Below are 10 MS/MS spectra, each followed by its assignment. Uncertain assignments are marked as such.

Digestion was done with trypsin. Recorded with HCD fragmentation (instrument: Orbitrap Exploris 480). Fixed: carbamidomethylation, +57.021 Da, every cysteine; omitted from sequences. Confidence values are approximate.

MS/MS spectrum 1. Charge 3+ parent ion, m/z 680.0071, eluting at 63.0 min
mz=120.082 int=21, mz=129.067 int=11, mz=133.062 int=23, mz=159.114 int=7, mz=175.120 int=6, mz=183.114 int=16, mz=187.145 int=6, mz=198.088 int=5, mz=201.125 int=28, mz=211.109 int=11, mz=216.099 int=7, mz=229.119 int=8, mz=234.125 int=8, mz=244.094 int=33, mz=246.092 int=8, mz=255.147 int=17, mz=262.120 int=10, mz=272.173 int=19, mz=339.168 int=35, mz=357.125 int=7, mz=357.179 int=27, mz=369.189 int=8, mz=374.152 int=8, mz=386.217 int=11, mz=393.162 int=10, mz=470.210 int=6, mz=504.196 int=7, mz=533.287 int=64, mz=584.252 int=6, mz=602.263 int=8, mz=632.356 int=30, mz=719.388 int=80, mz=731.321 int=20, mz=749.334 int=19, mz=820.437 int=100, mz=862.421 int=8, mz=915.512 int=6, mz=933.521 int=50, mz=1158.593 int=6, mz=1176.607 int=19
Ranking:
#1 EVQMNFLN(deam)QLTSVFNPR 0.85
#2 EVQMNFLNQ(deam)LTSVFNPR 0.15
The peaks do not settle the modification site.
Elemental formula: C90H140N24O28S
Intensity explained: 89%
Bonds covered: 13 of 16
Residues whose order the peaks leave open: E1-V2, M4-N5, N8-Q9
Fragment matches (first sequence): 175.120 (y1), 272.173 (y2), 386.217 (y3), 533.287 (y4), 632.356 (y5), 719.388 (y6), 820.437 (y7), 933.521 (y8), 1176.607 (y10), 229.119 (b2), 357.179 (b3), 602.263 (b5), 749.334 (b6), 862.421 (b7), 255.147 (y2-NH3), 369.189 (y3-NH3), 915.512 (y8-H2O), 1158.593 (y10-H2O), 211.109 (b2-H2O), 339.168 (b3-H2O), 470.210 (b4-H2O), 584.252 (b5-H2O), 731.321 (b6-H2O), 201.125 (a2), 216.099 (internal N(deam)Q-CO), 234.125 (internal NF-CO), 244.094 (internal N(deam)Q), 246.092 (internal MN), 262.120 (internal NF), 374.152 (internal QMN), 393.162 (internal MNF), 120.082 (immonium F)

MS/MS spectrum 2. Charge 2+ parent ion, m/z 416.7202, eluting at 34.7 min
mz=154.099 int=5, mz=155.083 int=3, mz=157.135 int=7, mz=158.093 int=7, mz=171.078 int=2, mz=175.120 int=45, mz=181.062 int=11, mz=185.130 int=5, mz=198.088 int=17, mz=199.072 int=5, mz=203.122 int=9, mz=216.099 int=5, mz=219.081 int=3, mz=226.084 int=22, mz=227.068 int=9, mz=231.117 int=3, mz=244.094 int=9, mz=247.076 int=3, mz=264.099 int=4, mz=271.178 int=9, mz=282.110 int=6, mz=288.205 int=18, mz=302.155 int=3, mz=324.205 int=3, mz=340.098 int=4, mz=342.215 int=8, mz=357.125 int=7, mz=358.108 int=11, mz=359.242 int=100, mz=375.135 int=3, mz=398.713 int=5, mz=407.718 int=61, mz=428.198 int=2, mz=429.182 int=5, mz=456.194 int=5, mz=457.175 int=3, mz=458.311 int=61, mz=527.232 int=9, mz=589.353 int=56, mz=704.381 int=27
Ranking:
#1 QDMVAIR 0.99
Elemental formula: C34H61N11O11S
Intensity explained: 87%
Bonds covered: 6 of 6
Residues whose order the peaks leave open: none
Fragment matches: 175.120 (y1), 288.205 (y2), 359.242 (y3), 458.311 (y4), 589.353 (y5), 704.381 (y6), 244.094 (b2), 375.135 (b3), 158.093 (y1-NH3), 271.178 (y2-NH3), 342.215 (y3-NH3), 226.084 (b2-H2O), 227.068 (b2-NH3), 357.125 (b3-H2O), 358.108 (b3-NH3), 456.194 (b4-H2O), 457.175 (b4-NH3), 527.232 (b5-H2O), 216.099 (a2), 407.718 (p-H2O++), 157.135 (internal AI-CO), 185.130 (internal AI), 203.122 (internal MV-CO), 219.081 (internal DM-CO), 231.117 (internal MV), 247.076 (internal DM), 302.155 (internal MVA)

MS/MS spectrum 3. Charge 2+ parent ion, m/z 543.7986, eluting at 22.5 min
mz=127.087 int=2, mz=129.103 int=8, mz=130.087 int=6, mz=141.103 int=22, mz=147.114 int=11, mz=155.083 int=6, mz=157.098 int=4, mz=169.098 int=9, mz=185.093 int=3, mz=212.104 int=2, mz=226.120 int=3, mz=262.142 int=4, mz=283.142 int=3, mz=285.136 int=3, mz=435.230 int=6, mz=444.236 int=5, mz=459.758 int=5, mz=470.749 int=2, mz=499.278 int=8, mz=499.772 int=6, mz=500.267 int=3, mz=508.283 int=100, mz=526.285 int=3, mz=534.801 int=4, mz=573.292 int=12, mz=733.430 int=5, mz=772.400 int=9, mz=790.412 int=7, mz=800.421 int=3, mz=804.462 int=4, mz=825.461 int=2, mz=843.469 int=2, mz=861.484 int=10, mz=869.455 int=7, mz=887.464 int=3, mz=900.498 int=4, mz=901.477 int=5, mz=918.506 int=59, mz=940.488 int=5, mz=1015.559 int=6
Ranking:
#1 APGGATRLTDK 0.99
Elemental formula: C45H79N15O16
Intensity explained: 82%
Bonds covered: 7 of 10
Residues whose order the peaks leave open: T6-T9
Fragment matches: 147.114 (y1), 262.142 (y2), 733.430 (y6), 804.462 (y7), 861.484 (y8), 918.506 (y9), 459.758 (y9++), 1015.559 (y10), 508.283 (y10++), 169.098 (b2), 226.120 (b3), 283.142 (b4), 825.461 (b9), 940.488 (b10), 470.749 (b10++), 129.103 (y1-H2O), 130.087 (y1-NH3), 843.469 (y8-H2O), 900.498 (y9-H2O), 901.477 (y9-NH3), 499.278 (y10-H2O++), 499.772 (y10-NH3++), 141.103 (a2), 534.801 (p-H2O++), 127.087 (internal PG-CO), 155.083 (internal PG), 212.104 (internal PGG)

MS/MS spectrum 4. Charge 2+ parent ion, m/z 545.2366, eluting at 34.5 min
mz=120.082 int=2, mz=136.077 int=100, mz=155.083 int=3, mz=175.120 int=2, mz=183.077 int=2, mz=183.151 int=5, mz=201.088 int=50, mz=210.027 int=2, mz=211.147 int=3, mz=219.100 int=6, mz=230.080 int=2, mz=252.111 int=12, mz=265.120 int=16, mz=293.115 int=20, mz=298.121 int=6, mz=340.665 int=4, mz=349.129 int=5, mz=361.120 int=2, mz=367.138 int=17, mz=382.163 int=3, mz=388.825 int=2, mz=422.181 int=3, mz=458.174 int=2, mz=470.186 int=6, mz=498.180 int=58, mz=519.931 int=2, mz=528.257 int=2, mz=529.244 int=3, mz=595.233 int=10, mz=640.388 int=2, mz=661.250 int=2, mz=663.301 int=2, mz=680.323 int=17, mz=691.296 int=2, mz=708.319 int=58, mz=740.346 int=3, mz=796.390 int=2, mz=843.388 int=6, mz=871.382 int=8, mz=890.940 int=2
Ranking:
#1 HNDMPIYEA 0.99
Elemental formula: C47H68N12O16S
Intensity explained: 91%
Bonds covered: 6 of 8
Residues whose order the peaks leave open: H1-N2, E8-A9
Fragment matches: 219.100 (y2), 382.163 (y3), 252.111 (b2), 367.138 (b3), 498.180 (b4), 595.233 (b5), 298.121 (b5++), 708.319 (b6), 871.382 (b7), 201.088 (y2-H2O), 349.129 (b3-H2O), 691.296 (b6-NH3), 470.186 (a4), 680.323 (a6), 843.388 (a7), 183.151 (internal PI-CO), 211.147 (internal PI), 230.080 (internal ND), 265.120 (internal YE-CO), 293.115 (internal YE), 361.120 (internal NDM), 458.174 (internal NDMP), 136.077 (immonium Y)

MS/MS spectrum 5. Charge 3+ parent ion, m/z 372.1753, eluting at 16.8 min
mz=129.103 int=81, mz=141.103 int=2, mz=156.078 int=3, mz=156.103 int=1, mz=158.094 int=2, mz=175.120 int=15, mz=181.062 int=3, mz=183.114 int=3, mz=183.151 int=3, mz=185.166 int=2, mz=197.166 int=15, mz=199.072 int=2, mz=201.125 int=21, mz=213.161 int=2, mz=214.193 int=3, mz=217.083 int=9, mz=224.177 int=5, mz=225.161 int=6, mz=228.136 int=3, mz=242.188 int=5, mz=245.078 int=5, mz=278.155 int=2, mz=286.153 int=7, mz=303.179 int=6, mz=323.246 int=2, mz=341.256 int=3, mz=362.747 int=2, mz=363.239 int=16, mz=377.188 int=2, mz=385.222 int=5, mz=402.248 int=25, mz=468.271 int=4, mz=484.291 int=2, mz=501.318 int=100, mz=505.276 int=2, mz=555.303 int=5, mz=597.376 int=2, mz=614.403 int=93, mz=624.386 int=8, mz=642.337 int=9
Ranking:
#1 DLDESSGVRH 0.75
Fragment matches: 156.078 (y1), 468.271 (y4), 555.303 (y5), 278.155 (y5++), 642.337 (y6), 377.188 (y7-H2O++), 201.125 (a2)

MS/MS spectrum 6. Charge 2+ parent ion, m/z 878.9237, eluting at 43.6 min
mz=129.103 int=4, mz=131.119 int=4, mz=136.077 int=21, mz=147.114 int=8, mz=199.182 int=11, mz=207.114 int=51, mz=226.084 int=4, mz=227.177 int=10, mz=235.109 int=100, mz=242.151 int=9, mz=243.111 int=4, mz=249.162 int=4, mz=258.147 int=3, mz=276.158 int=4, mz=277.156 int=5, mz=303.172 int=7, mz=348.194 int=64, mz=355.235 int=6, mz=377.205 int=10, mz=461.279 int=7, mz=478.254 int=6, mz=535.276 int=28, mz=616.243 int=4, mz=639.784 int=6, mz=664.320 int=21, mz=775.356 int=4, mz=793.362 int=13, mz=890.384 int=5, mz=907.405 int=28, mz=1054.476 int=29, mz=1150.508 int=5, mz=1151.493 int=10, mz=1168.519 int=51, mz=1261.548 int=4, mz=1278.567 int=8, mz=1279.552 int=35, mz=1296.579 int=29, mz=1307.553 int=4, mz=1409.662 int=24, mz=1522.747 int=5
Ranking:
#1 AYLLQNFNEEGTTEK 0.99
Elemental formula: C77H117N19O28
Intensity explained: 96%
Bonds covered: 13 of 14
Residues whose order the peaks leave open: A1-Y2
Fragment matches: 147.114 (y1), 276.158 (y2), 377.205 (y3), 478.254 (y4), 535.276 (y5), 664.320 (y6), 793.362 (y7), 907.405 (y8), 1054.476 (y9), 1168.519 (y10), 1296.579 (y11), 1409.662 (y12), 1522.747 (y13), 235.109 (b2), 348.194 (b3), 461.279 (b4), 129.103 (y1-H2O), 258.147 (y2-H2O), 775.356 (y7-H2O), 890.384 (y8-NH3), 1150.508 (y10-H2O), 1151.493 (y10-NH3), 1278.567 (y11-H2O), 1279.552 (y11-NH3), 639.784 (y11-H2O++), 207.114 (a2), 199.182 (internal LL-CO), 227.177 (internal LL), 242.151 (internal LQ), 243.111 (internal QN), 249.162 (internal YL-CO), 277.156 (internal YL), 355.235 (internal LLQ), 136.077 (immonium Y)

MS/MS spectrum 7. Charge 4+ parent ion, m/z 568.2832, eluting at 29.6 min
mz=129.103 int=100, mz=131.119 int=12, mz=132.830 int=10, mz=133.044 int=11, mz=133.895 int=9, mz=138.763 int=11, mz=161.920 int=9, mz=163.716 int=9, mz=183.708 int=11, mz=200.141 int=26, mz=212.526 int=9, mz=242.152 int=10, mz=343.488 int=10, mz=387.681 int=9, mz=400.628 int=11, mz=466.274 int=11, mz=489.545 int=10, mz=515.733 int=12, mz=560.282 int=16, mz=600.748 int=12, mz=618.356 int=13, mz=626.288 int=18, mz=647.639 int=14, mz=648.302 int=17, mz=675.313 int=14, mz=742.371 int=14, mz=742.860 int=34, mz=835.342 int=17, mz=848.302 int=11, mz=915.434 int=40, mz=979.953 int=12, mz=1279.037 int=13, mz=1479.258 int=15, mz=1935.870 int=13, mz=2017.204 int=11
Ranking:
#1 AKIQDMVAIRHTACN(deam)EQQR 0.90
Elemental formula: C92H156N32O31S2
Intensity explained: 27%
Bonds covered: 6 of 18
Residues whose order the peaks leave open: A1-K2, I3-Q4, D5-V7, A8-A13, E16-R19
Fragment matches: 560.282 (y4), 675.313 (y5), 835.342 (y6), 742.860 (y12++), 915.434 (y15++), 200.141 (b2), 133.044 (immonium C(cam))

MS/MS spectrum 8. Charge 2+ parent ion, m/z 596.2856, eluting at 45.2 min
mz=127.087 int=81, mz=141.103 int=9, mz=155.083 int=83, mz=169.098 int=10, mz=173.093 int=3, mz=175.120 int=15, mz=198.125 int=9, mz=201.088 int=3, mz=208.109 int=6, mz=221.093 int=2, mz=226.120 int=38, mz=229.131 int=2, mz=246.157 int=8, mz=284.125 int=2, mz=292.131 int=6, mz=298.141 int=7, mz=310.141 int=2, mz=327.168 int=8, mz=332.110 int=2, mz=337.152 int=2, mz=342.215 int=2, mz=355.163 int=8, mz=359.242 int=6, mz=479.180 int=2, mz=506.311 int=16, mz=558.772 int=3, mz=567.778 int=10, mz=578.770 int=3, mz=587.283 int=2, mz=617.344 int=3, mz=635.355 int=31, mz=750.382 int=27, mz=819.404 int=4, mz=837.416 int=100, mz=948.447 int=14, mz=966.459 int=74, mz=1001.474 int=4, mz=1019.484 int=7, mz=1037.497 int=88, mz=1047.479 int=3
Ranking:
#1 GPAESDEFLAR 0.99
Elemental formula: C51H78N14O19
Intensity explained: 97%
Bonds covered: 10 of 10
Residues whose order the peaks leave open: none
Fragment matches: 175.120 (y1), 246.157 (y2), 359.242 (y3), 506.311 (y4), 635.355 (y5), 750.382 (y6), 837.416 (y7), 966.459 (y8), 1037.497 (y9), 567.778 (y10++), 155.083 (b2), 226.120 (b3), 355.163 (b4), 229.131 (y2-NH3), 342.215 (y3-NH3), 617.344 (y5-H2O), 819.404 (y7-H2O), 948.447 (y8-H2O), 1019.484 (y9-H2O), 558.772 (y10-H2O++), 208.109 (b3-H2O), 337.152 (b4-H2O), 127.087 (a2), 198.125 (a3), 327.168 (a4), 587.283 (p-H2O++), 141.103 (internal PA-CO), 169.098 (internal PA), 173.093 (internal AE-CO), 201.088 (internal AE), 298.141 (internal PAE), 332.110 (internal ESD), 479.180 (internal SDEF)

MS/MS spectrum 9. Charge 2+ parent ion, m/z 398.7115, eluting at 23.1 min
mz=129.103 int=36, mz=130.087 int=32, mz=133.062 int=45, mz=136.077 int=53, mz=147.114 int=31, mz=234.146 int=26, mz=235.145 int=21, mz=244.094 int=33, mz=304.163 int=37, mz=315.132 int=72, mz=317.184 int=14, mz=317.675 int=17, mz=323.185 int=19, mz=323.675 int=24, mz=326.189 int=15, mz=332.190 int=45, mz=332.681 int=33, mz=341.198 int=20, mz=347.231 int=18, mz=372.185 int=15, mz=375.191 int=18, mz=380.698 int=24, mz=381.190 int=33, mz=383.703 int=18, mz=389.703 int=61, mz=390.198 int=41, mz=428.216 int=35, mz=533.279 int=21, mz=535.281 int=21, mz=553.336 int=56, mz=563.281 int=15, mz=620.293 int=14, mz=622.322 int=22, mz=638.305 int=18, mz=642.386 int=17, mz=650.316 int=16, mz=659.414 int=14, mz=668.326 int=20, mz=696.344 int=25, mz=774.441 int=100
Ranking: unknown

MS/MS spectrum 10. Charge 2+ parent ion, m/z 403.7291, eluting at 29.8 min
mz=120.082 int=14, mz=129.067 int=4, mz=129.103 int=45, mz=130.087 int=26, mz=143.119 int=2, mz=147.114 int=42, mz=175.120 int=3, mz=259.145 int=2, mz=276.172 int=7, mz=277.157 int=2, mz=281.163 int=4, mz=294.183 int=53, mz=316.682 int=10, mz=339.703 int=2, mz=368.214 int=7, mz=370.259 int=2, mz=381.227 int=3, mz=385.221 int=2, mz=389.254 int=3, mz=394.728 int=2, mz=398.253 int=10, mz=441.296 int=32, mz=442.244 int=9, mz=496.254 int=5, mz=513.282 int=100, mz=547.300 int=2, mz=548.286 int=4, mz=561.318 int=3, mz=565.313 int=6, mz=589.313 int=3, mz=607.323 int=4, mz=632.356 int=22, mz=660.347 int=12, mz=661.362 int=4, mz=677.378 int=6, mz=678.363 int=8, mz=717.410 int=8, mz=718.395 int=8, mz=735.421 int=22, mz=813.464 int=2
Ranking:
#1 AGIRDFK 0.99
Elemental formula: C36H59N11O10
Intensity explained: 83%
Bonds covered: 6 of 6
Residues whose order the peaks leave open: none
Fragment matches: 147.114 (y1), 294.183 (y2), 565.313 (y4), 339.703 (y5++), 735.421 (y6), 368.214 (y6++), 129.067 (b2), 398.253 (b4), 513.282 (b5), 660.347 (b6), 129.103 (y1-H2O), 130.087 (y1-NH3), 276.172 (y2-H2O), 277.157 (y2-NH3), 547.300 (y4-H2O), 548.286 (y4-NH3), 717.410 (y6-H2O), 718.395 (y6-NH3), 381.227 (b4-NH3), 496.254 (b5-NH3), 370.259 (a4), 632.356 (a6), 394.728 (p-H2O++), 385.221 (internal IRD), 442.244 (internal GIRD), 120.082 (immonium F)